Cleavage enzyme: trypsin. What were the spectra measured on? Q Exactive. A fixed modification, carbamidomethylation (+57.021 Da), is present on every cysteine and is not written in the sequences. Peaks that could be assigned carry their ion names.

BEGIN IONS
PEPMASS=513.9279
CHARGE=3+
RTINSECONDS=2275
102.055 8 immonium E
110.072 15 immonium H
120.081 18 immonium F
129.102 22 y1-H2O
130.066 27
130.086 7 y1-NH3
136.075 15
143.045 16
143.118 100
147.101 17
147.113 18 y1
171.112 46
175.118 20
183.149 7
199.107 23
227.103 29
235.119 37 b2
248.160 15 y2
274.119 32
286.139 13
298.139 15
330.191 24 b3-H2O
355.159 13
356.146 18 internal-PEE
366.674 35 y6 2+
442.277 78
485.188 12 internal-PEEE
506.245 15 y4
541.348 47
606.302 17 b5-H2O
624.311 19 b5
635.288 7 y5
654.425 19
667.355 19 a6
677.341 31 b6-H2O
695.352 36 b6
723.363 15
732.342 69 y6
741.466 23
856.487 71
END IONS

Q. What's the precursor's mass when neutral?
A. 1538.762 Da [(m/z − 1.00728) × 3].

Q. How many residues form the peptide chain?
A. Its length is 13 residues.

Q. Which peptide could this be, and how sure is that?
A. HPLFEAIPEEETK (0.99)

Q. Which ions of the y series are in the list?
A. y1, y2, y4, y5 and y6.